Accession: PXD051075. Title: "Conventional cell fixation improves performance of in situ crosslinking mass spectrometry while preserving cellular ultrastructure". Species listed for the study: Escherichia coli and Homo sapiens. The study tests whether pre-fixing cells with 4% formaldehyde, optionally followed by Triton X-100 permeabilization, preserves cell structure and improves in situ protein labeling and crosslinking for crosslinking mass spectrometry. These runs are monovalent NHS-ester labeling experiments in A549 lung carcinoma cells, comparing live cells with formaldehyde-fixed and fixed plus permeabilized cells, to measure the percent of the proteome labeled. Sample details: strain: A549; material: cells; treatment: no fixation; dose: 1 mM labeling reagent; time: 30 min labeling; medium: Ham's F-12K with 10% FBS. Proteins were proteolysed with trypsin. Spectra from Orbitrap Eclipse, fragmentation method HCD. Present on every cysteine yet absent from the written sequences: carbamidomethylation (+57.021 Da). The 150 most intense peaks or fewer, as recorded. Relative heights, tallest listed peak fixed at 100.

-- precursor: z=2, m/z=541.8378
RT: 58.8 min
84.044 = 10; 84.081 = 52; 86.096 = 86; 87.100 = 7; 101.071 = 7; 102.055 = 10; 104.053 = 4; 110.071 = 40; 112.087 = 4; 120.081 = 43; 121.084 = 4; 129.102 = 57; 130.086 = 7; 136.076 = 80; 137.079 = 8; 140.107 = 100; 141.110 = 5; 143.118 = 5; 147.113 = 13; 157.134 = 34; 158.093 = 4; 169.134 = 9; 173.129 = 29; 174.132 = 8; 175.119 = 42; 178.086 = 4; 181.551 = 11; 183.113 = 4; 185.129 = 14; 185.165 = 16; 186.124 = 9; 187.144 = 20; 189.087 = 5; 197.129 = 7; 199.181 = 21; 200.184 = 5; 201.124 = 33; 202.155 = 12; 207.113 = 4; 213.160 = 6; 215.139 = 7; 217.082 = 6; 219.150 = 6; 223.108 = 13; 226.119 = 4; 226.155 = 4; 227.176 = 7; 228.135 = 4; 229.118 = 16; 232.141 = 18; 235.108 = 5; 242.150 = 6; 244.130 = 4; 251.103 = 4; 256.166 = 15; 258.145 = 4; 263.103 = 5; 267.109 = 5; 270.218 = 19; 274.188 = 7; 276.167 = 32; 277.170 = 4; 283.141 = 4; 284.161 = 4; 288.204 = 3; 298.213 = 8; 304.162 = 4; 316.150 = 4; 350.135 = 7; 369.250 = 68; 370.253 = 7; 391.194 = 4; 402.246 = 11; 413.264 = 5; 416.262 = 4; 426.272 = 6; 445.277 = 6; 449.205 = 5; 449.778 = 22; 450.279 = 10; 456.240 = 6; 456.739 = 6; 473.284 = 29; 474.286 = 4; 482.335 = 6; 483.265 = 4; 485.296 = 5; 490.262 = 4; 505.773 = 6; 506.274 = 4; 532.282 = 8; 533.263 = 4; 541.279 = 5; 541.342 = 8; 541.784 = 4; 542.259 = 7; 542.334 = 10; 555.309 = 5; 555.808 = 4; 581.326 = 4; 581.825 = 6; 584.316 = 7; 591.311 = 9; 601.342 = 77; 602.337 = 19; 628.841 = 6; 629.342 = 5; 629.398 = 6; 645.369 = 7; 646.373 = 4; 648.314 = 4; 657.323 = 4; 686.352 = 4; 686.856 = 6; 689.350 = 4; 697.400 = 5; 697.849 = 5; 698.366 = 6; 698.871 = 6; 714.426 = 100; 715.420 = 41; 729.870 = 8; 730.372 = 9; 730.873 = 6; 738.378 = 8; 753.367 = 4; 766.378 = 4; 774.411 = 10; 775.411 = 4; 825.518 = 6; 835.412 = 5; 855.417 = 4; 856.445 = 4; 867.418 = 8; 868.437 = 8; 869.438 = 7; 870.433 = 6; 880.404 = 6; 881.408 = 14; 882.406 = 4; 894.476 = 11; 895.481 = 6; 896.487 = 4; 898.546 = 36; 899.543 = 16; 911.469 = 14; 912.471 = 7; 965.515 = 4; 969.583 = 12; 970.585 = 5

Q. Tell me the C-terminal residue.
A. Arginine [R].

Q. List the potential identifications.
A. LAK[Propionyl]LQAQVR [probable, 90%]

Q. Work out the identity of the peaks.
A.
- y6, 714.426
- Imm-L/I, 86.096
- y5, 601.342
- b3, 369.250
- y1, 175.119
- y7, 898.546
- a2, 157.134
- y4, 473.284
- y7++, 449.778
- y7 iso1, 899.543
- b2, 185.129
- y8, 969.583
- y3, 402.246
- Imm-Q-NH3, 84.044
- y7++ iso1, 450.279
- Imm-Q, 101.071
- y2, 274.188
- b3 iso1, 370.253
- y5-NH3, 584.316
- Imm-L/I iso1, 87.100
- internal K[Propionyl]LQ, 426.272
- b4, 482.335
- y8++, 485.296
- y8 iso1, 970.585
- y6-NH3, 697.400
- y1-NH3, 158.093
- y4 iso1, 474.286
- Imm-R-NH3, 112.087

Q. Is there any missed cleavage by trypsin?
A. No site was missed.

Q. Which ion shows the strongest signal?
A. Identity of m/z 714.426: y6 - the last 6 residues (LQAQVR), charge 1+.

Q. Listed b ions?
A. b2, b3 and b4.

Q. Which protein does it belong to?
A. Transcription factor BTF3 (BTF3, P20290, Homo sapiens), residues 55 to 63 (other genes whose proteins hold it: 1).